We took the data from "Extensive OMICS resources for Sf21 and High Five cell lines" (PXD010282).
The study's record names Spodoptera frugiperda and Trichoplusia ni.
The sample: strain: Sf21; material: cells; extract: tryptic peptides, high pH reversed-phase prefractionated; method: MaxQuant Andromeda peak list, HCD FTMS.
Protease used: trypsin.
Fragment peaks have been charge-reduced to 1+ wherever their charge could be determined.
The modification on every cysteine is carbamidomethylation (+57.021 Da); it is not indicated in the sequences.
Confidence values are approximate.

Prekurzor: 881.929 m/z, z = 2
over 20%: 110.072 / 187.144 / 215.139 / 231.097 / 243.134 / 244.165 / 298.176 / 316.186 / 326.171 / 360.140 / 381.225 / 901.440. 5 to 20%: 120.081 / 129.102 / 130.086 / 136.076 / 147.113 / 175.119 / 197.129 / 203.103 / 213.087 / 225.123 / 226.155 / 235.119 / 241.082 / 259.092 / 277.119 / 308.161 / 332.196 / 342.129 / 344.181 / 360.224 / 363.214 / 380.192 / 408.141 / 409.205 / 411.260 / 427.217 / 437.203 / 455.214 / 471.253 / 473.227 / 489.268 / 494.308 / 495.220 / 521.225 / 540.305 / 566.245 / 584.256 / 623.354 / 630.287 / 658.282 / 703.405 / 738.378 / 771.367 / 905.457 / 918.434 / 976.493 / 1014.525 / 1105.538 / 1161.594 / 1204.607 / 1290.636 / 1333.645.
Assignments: {"147.11": "y1", "244.17": "y2", "381.23": "y3", "494.31": "y4", "623.35": "y5", "738.38": "y6", "901.44": "y7", "1014.53": "y8", "1161.59": "y9", "1290.64": "y10", "243.13": "b2", "344.18": "b3", "473.23": "b4", "129.10": "y1-18", "130.09": "y1-17", "226.16": "y2-18", "363.21": "y3-18", "225.12": "b2-18", "326.17": "b3-18", "455.21": "b4-18", "584.26": "b5-18", "215.14": "a2", "316.19": "a3", "203.10": "internal-TE-28", "213.09": "internal-TE-18", "231.10": "internal-TE", "235.12": "internal-HP", "241.08": "internal-EE-18", "259.09": "internal-EE", "277.12": "internal-EF", "342.13": "internal-TEE-18", "360.14": "internal-TEE", "380.19": "internal-EIH", "408.14": "internal-YDE", "495.22": "internal-DEIH", "521.23": "internal-LYDE", "110.07": "H immonium", "120.08": "F immonium", "136.08": "Y immonium"}
Ranked matches:
1) ELTEEFLYDEIHPK [very high]
Modifications: none